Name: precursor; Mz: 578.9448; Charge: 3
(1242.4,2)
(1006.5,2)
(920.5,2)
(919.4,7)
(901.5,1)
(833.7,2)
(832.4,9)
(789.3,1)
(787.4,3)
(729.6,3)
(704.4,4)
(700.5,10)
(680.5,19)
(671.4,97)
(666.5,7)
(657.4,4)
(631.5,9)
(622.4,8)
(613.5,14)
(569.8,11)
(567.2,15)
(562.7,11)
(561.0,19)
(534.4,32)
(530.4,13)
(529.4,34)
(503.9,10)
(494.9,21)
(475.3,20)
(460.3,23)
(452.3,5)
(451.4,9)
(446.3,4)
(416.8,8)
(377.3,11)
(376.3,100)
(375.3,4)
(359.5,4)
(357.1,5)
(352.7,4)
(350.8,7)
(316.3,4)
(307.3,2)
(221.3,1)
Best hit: [TMT6plex]-SEEEQSSS[Phospho]SVK[TMT6plex]
Assignment confidence: 75%
Close rivals: [TMT6plex]-SEEEQSSSS[Phospho]VK[TMT6plex] (confidence 20%)
The peaks do not settle the modification site.
Protein: Heterogeneous nuclear ribonucleoproteins C1/C2 (HNRNPC, P07910)
Taxon: Homo sapiens
Measured neutral mass: 1733.813 Da
Annotation (top candidate):
(1242.4,2) b(9)-H2O
(1006.5,2) b(7)
(920.5,2) b(6) iso1
(919.4,7) b(6)
(901.5,1) b(6)-H2O
(833.7,2) unknown
(832.4,9) b(5)
(789.3,1) unknown
(787.4,3) unknown
(729.6,3) y(4)
(704.4,4) b(4)
(700.5,10) unknown
(680.5,19) b(10)++
(671.4,97) b(10)-H2O++
(666.5,7) unknown
(657.4,4) unknown
(631.5,9) b(10)-H3PO4++ or y(4)-H3PO4
(622.4,8) unknown
(613.5,14) unknown
(569.8,11) unknown
(567.2,15) unknown
(562.7,11) unknown
(561.0,19) unknown
(534.4,32) unknown
(530.4,13) unknown
(529.4,34) unknown
(503.9,10) b(7)++
(494.9,21) b(7)-H2O++
(475.3,20) y(2)
(460.3,23) b(6)++
(452.3,5) unknown
(451.4,9) b(6)-H2O++
(446.3,4) b(2)
(416.8,8) b(5)++
(377.3,11) y(1) iso1
(376.3,100) y(1)
(375.3,4) unknown
(359.5,4) unknown
(357.1,5) unknown
(352.7,4) b(4)++
(350.8,7) unknown
(316.3,4) y(4)-H3PO4++
(307.3,2) unknown
(221.3,1) unknown

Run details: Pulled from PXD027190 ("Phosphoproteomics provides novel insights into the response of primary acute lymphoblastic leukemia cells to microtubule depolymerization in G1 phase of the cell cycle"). The sample comes from Homo sapiens. RIPA lysis, FASP trypsin/LysC digestion, TMT10-plex labelling, TiO2 and Fe-NTA phosphopeptide enrichment, basic pH RP fractionation into 18 super-fractions, nanoLC C18, Orbitrap Fusion Lumos SPS-MS3. The digest was prepared with trypsin. MS instrument: Orbitrap Fusion Lumos. Fragment masses are of low resolution, good to about 0.5 m/z.